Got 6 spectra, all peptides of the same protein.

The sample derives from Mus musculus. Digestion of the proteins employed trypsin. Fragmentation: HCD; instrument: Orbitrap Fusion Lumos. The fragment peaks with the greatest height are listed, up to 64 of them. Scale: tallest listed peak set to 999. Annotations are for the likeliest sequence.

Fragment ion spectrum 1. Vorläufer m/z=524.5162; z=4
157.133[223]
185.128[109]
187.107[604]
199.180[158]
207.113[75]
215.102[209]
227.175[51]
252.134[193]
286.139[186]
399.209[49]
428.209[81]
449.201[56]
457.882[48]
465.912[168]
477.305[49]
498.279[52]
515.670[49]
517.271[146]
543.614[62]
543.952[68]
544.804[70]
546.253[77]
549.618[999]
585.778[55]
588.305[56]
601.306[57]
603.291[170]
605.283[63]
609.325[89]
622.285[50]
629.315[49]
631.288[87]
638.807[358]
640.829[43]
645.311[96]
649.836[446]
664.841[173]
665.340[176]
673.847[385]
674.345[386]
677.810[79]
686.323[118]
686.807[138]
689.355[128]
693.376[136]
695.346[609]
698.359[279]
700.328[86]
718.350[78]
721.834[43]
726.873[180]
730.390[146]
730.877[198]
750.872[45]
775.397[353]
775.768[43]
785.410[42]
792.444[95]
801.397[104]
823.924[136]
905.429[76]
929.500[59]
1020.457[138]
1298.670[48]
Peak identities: 477.31 y4, 693.38 y6 +TD, 792.44 y7 +V, 929.50 y8 +H, 601.31 y11++ +SNA, 1298.67 y12 +P, 649.84 y12++, 698.36 y13++ +P, 465.91 y13+++, 726.87 y14++ +G, 775.40 y15++ +P, 517.27 y15+++, 823.92 y16++ +P, 549.62 y16+++, 215.10 b2 +DV, 286.14 b3 +A, 449.20 b4 +Y, 546.25 b5 +P, 700.33 b7 +PG, 640.83 y12-H2O++, 689.36 y13-H2O++, 718.35 y14-NH3++, 187.11 a2, 252.13 PPG internal
Candidate peptides:
* DVAYPPGPPSNAHVTDTTKK | very high

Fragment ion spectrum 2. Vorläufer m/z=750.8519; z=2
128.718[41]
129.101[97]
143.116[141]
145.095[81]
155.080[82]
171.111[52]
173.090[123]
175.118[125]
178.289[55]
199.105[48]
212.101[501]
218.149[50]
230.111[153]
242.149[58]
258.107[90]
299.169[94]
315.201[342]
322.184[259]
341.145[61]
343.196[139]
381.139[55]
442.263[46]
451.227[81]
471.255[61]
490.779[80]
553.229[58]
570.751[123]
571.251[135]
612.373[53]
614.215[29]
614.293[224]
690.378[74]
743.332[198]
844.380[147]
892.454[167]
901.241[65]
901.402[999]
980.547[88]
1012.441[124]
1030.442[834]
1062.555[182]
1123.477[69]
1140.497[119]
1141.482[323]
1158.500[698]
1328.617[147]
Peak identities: 175.12 y1 +R, 322.18 y2 +F, 451.23 y3 +E, 614.29 y4 +Y, 743.33 y5 +E, 844.38 y6 +T, 901.40 y7 +G, 1030.44 y8 +E, 1158.50 y9 +Q, 1328.62 y11 +GL, 173.09 b2 +AT, 230.11 b3 +G, 343.20 b4 +L, 471.26 b5 +Q, 1012.44 y8-H2O, 1140.50 y9-H2O, 1141.48 y9-NH3, 570.75 y9-H2O++, 155.08 b2-H2O, 212.10 b3-H2O, 145.10 a2, 315.20 a4, 143.12 GL-CO internal, 171.11 GL internal, 242.15 LQ internal, 258.11 QE internal, 299.17 GLQ internal, 571.25 y9-H2O++ isotope
Candidate peptides:
* ATGLQEGTEYEFR | very high

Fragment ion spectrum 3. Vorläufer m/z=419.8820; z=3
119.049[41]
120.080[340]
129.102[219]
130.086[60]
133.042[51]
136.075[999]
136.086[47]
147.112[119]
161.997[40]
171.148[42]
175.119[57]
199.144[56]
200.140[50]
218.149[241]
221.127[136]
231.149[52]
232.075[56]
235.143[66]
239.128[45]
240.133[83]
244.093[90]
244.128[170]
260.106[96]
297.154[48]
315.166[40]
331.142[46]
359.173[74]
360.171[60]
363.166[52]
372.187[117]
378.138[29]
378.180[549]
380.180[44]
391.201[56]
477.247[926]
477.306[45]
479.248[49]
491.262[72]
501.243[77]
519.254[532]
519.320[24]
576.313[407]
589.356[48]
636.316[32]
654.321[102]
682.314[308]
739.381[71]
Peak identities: 147.11 y1 +K, 218.15 y2 +A, 378.18 y3 +C[Carbamidomethyl], 477.25 y4 +V, 239.13 y4++, 576.31 y5 +V, 739.38 y6 +Y, 244.13 b2 +KD, 315.17 b3 +A, 372.19 b4 +G, 519.25 b5 +F, 682.31 b6 +Y, 391.20 b7++ +V, 129.10 y1-H2O, 130.09 y1-NH3, 200.14 y2-H2O, 360.17 y3-H2O, 297.15 b3-H2O, 501.24 b5-H2O, 491.26 a5, 654.32 a6, 171.15 VV-CO internal, 199.14 VV internal, 232.08 C[Carbamidomethyl]A internal, 244.09 DAG internal, 260.11 VC[Carbamidomethyl] internal, 331.14 VC[Carbamidomethyl]A internal, 359.17 VVC[Carbamidomethyl] internal, 120.08 Imm-F, 133.04 Imm-C(cam), 136.08 Imm-Y
Candidate peptides:
* KDAGFYVVC[Carbamidomethyl]AK | very high

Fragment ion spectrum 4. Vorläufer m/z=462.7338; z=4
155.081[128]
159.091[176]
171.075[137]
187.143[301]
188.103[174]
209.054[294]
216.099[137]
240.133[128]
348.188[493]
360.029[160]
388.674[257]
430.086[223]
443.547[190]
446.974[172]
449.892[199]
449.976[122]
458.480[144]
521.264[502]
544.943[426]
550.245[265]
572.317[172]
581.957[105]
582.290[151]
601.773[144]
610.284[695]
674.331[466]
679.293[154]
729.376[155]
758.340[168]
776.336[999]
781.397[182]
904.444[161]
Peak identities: 348.19 y4, 550.25 y6 +SD, 679.29 y7 +E, 776.34 y8 +P, 388.67 y8++, 904.44 y9 +K, 610.28 y11++ +WE, 674.33 y12++ +K, 449.89 y12+++, 781.40 y14++ +TI, 521.26 y14+++, 544.94 y15+++ +A, 216.10 b2 +NT, 758.34 y8-H2O, 601.77 y11-NH3++, 188.10 a2, 458.48 p-NH3++++, 572.32 KWEK internal, 159.09 Imm-W
Candidate peptides:
* NTATIKWEKPESDGGSK | very high

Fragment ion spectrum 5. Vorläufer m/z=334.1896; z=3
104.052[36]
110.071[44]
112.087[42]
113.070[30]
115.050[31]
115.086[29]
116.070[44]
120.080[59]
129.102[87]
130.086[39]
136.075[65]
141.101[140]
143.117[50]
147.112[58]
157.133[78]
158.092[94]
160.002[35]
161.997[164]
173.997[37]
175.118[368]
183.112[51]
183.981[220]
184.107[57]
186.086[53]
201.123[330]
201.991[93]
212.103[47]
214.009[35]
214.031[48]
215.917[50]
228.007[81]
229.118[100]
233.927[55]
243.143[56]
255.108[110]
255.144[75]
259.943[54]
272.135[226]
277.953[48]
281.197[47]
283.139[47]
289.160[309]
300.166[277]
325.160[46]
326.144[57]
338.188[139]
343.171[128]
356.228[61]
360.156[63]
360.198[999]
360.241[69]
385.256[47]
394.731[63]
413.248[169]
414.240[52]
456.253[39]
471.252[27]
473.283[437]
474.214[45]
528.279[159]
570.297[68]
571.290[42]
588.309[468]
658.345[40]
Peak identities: 175.12 y1 +R, 289.16 y2 +N, 360.20 y3 +A, 473.28 y4 +L, 588.31 y5 +D, 300.17 b2 +K[GG]G, 413.25 b3 +I, 528.28 b4 +D, 158.09 y1-NH3, 272.14 y2-NH3, 343.17 y3-NH3, 456.25 y4-NH3, 570.30 y5-H2O, 571.29 y5-NH3, 283.14 b2-NH3, 385.26 a3, 186.09 AN internal, 201.12 ID-CO internal, 229.12 ID internal, 112.09 Imm-R-NH3
Candidate peptides:
* K[GG]GIDLANR | very high

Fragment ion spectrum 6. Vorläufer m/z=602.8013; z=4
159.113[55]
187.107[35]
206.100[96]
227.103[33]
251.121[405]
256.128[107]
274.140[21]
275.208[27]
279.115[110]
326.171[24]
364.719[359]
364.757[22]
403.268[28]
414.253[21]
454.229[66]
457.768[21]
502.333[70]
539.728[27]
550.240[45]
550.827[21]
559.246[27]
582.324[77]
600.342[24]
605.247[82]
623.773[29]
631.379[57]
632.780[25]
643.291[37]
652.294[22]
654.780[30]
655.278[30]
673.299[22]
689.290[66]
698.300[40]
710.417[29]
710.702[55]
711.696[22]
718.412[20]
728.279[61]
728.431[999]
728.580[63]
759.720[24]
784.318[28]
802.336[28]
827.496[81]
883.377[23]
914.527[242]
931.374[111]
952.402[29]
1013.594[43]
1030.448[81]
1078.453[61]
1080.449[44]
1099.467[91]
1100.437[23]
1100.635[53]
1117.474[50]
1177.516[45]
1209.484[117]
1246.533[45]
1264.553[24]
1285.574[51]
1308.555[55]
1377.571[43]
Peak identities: 275.21 y2 +KK, 403.27 y3 +Q, 502.33 y4 +V, 631.38 y5 +E, 728.43 y6 +P, 364.72 y6++, 827.50 y7 +V, 414.25 y7++, 914.53 y8 +S, 457.77 y8++, 1013.59 y9 +V, 1100.64 y10 +S, 550.83 y10++, 600.34 y11++ +V, 710.70 y19+++, 759.72 y20+++ +F, 279.12 b2 +MF, 1080.45 b9, 1209.48 b10 +E, 605.25 b10++, 1308.56 b11 +V, 654.78 b11++, 698.30 b12++ +S, 710.42 y6-H2O, 1377.57 b12-H2O, 689.29 b12-H2O++, 251.12 a2, 159.11 VS-CO internal, 187.11 VS internal, 227.10 PE internal, 256.13 SVS-H2O internal, 274.14 SVS internal, 326.17 VPE internal, 454.23 PEVQ internal, 582.32 PEVQK internal, 655.28 b11++ isotope
Candidate peptides:
* MFFASHTEEEVSVSVPEVQKK | very high

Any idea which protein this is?
Titin (Ttn, A2ASS6).